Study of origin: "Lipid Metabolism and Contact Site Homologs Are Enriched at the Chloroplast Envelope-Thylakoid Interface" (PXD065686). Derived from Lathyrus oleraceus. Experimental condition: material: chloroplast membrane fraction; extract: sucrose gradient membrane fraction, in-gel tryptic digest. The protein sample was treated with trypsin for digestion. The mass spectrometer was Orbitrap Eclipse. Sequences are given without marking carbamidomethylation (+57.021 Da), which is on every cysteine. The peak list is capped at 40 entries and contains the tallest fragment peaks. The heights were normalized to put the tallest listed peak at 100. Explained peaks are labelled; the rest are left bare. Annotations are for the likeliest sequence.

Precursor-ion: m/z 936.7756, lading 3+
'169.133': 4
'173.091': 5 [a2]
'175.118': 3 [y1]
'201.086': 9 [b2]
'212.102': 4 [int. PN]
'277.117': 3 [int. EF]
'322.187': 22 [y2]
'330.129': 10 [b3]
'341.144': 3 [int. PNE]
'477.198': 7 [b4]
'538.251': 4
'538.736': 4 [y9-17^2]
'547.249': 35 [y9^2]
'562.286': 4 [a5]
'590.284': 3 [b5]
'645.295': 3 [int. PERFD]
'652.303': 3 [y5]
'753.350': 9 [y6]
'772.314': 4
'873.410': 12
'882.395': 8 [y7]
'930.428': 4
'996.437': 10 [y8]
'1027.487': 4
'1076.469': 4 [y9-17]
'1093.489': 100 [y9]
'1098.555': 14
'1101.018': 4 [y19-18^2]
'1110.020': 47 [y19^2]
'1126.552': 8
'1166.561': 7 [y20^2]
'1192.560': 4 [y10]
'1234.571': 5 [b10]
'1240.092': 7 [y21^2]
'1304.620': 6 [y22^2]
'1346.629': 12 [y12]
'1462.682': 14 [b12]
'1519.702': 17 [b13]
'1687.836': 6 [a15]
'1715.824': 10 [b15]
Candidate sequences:
1) AEEFLPERFDLDGPVPNETNTDFR - 0.99
PTMs: none
Formula: C124H182N32O43
Calculated mass: 2807.3039 Da
Explained intensity: 88%
Bonds covered: 15 of 23
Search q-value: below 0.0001
From protein: Uncharacterized protein (KIW84_062084, A0A9D5A360)
Organism: Pisum sativum
Order not fixed by the main ion series: A1-E2, P6-D10, L11-D12, N20-D22